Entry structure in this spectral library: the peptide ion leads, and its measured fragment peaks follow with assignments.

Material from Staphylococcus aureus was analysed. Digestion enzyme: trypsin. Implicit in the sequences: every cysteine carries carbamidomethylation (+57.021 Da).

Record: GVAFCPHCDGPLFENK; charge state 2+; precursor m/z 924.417
1728.551(13)
1313.591(30) [y11]
1235.050(14)
1193.746(15)
1079.479(22) [y9]
1060.846(12)
1027.585(13)
917.865(14)
848.248(12)
804.422(17) [y7]
796.484(13)
786.484(15)
785.483(13)
672.393(100)
622.267(13)
614.252(11)
562.002(12)
537.265(13) [y4]
393.282(11)
390.195(12) [y3]
375.219(16)
261.156(33) [y2]
258.144(15)
235.107(29)
228.134(28) [b3]
216.089(20)
210.026(13)
207.113(22)
178.053(15)
162.141(10)
157.097(18) [b2]
152.057(24)
147.113(21) [y1]
136.062(51)
130.086(12) [y1-NH3]
129.102(33) [a2]
Reliability: 99%

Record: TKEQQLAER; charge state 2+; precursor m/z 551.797
928.298(6)
875.461(6)
873.444(53) [y7]
872.377(7)
744.393(25) [y6]
616.334(11) [y5]
501.275(13) [y8^2+]
488.277(10) [y4]
444.612(7)
375.199(10) [y3]
359.192(7) [b3]
355.071(7)
244.093(8)
241.092(7)
239.095(9)
235.737(7)
230.151(16) [b2]
212.139(8) [b2-H2O]
175.119(16) [y1]
171.113(7)
167.055(6)
133.061(12)
130.487(7)
129.102(100)
126.894(6)
97.716(12)
84.081(18) [imm(K-NH3)]
84.045(10) [imm(E-H2O)]
Reliability: 99%

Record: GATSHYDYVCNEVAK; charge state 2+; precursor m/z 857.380
1398.571(40)
1397.568(27)
1260.563(81) [y10]
1205.661(22)
1154.441(30)
1129.622(28)
1098.479(34)
1097.494(57) [y9]
1073.224(23)
1016.536(53)
994.426(63) [b9]
982.475(31) [y8]
895.367(26) [b8]
848.889(33)
848.412(27)
788.423(25)
732.293(32) [b7]
720.332(24) [y6]
699.799(38)
699.313(49) [y11^2+]
689.363(24)
671.278(20)
617.269(28) [b6]
589.275(24) [a6]
585.215(26)
567.205(52)
556.807(19)
454.206(46) [b5]
436.195(47) [b5-H2O]
426.209(43) [a5]
404.123(31) [int. CNE]
317.219(24) [y3]
244.093(27) [int. NE]
234.145(36)
218.150(100) [y2]
202.187(22)
178.053(22)
150.446(20)
147.113(73) [y1]
136.062(83)
130.087(27) [y1-NH3]
129.103(60) [y1-H2O]
Reliability: 99%